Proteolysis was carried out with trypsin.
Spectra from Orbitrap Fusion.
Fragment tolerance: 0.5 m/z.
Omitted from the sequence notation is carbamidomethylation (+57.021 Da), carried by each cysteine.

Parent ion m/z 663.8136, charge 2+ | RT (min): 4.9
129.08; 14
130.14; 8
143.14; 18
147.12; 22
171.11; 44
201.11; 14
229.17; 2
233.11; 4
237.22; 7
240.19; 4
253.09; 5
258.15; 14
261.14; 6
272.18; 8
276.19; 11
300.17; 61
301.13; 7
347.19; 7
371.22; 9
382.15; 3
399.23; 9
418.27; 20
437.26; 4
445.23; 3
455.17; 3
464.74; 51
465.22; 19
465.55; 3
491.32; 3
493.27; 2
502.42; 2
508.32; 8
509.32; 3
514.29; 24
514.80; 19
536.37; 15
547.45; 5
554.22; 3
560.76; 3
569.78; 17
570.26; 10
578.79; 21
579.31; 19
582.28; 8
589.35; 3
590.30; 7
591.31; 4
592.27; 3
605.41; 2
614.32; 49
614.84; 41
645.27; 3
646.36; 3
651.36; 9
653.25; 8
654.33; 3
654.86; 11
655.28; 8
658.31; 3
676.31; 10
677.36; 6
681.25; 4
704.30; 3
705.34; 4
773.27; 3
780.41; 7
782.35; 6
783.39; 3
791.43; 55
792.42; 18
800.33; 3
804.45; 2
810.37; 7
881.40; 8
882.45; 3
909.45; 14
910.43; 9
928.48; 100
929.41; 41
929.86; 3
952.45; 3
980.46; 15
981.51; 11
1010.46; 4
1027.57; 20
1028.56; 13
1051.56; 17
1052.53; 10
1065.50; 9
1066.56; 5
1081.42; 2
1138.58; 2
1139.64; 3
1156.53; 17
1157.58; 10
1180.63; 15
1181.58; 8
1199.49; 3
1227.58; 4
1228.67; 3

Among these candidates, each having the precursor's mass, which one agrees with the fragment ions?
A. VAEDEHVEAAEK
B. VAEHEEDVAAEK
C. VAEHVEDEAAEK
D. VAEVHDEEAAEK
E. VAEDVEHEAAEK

The answer is VAEVHDEEAAEK, option D.

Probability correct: 99%
Annotated peaks: 129.08 (y1-H2O), 143.14 (a2), 147.12 (y1), 171.11 (b2), 258.15 (y2-H2O), 272.18 (a3), 276.19 (y2), 300.17 (b3), 347.19 (y3), 371.22 (a4), 399.23 (b4), 418.27 (y4), 464.74 (y8^2), 508.32 (a5), 514.29 (y9^2), 536.37 (b5), 547.45 (y5), 578.79 (y10^2), 614.32 (y11^2), 651.36 (b6), 654.86 (p-H2O^2), 658.31 (y6-H2O), 676.31 (y6), 677.36 (y6 iso1), 780.41 (b7), 791.43 (y7), 792.42 (y7 iso1), 881.40 (a8), 909.45 (b8), 928.48 (y8), 929.41 (y8 iso1), 952.45 (a9), 980.46 (b9), 981.51 (b9 iso1), 1010.46 (y9-NH3), 1027.57 (y9), 1028.56 (y9 iso1), 1051.56 (b10), 1052.53 (b10 iso1), 1138.58 (y10-H2O), 1156.53 (y10), 1157.58 (y10 iso1), 1180.63 (b11), 1181.58 (b11 iso1), 1227.58 (y11), 1228.67 (y11 iso1)